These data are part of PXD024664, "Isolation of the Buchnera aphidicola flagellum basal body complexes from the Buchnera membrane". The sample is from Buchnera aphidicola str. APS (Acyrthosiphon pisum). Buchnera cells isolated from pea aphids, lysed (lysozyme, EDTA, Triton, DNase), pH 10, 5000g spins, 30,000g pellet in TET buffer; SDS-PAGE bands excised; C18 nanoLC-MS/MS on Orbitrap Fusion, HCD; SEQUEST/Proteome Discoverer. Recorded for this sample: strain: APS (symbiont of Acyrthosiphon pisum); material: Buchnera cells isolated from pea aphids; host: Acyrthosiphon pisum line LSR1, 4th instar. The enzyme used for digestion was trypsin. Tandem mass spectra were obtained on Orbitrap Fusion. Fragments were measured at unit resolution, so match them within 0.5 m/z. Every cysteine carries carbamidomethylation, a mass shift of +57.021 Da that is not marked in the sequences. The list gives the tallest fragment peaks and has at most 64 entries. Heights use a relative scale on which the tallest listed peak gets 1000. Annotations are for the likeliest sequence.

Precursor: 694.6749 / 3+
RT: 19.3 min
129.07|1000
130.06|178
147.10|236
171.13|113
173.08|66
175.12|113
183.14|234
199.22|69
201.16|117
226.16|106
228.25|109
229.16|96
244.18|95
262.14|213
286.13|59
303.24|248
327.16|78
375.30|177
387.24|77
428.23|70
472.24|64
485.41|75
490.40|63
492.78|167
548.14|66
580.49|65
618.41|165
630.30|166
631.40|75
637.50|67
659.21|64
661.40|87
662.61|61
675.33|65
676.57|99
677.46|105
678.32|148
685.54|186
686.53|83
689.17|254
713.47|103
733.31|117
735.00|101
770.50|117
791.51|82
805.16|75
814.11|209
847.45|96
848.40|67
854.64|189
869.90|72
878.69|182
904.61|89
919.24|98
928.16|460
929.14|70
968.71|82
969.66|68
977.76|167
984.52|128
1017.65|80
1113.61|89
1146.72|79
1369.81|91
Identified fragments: 147.10 (y1 +K), 262.14 (y2 +D), 375.30 (y3 +I), 490.40 (y4 +D), 618.41 (y6 +GA), 733.31 (y7 +D), 847.45 (y8 +N), 984.52 (y9 +H), 492.78 (y9^2+), 1113.61 (y10 +E), 685.54 (y13^2+ +ANA), 735.00 (y14^2+ +V), 770.50 (y15^2+ +A), 814.11 (y16^2+ +S), 878.69 (y17^2+ +E), 928.16 (y18^2+ +V), 977.76 (y19^2+ +V), 228.25 (b2 +KV), 327.16 (b3 +V), 713.47 (b7), 485.41 (b10^2+ +ANA), 675.33 (b13^2+ +EHN), 854.64 (b17^2+), 129.07 (y1-H2O), 244.18 (y2-H2O), 472.24 (y4-H2O), 676.57 (y13-H2O^2+), 805.16 (y16-H2O^2+), 968.71 (b19^2+ or y19-H2O^2+), 848.40 (y8 M+1)
Top candidate: KVVESAVANAEHNDGADIDK
Match confidence: 99%
Modified residues: none
Theoretical neutral mass: 2081.0025 Da
Error: +0.2 ppm
Intensity explained: 59%
Bonds covered: 16 of 19
Order not shown by the fragments: A8-A10, G15-A16